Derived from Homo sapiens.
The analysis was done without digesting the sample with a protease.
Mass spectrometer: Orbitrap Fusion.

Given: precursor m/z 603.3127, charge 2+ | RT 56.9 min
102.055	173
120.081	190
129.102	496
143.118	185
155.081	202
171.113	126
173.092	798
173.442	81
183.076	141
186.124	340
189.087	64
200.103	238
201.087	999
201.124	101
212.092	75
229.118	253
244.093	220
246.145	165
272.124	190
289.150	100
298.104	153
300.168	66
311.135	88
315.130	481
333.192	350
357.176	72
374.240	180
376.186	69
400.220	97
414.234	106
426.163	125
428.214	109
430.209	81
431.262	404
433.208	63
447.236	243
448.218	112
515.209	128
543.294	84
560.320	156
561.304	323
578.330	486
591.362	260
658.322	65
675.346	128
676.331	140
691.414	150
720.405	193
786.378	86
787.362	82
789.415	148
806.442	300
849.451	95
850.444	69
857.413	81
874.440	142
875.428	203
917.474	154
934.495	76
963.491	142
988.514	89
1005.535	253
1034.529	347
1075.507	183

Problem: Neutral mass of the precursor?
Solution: A neutral mass of 1204.611 Da follows from (m/z − 1.00728) × 2.

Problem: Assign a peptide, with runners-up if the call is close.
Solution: AEAQDIFGKNL
Conf.: 99%

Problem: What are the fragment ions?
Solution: y2 = 246.15, y3 = 374.24, y4 = 431.26, y5 = 578.33, y6 = 691.41, y7 = 806.44, y8 = 934.50, y9 = 1005.54, b2 = 201.09, b3 = 272.12, b5 = 515.21, y2-NH3 = 229.12, y4-NH3 = 414.23, y5-NH3 = 561.30, y7-NH3 = 789.42, y8-NH3 = 917.47, y9-NH3 = 988.51, b2-H2O = 183.08, a2 = 173.09, internal GK = 186.12, internal AQ = 200.10, internal QD = 244.09, internal GKN = 300.17, internal AQD = 315.13, internal FGK = 333.19, internal QDI = 357.18, internal DIF = 376.19, internal AQDI = 428.21, internal DIFG = 433.21, internal FGKN = 447.24, E immonium = 102.06, F immonium = 120.08
Probable second peptide in the scan: AVANEEGFVRL, 2+, precursor 602.82. Ions: b2 = 171.11, y5 = 591.36, y6 = 720.41, y7 = 849.45, y8 = 963.49, y9 = 1034.53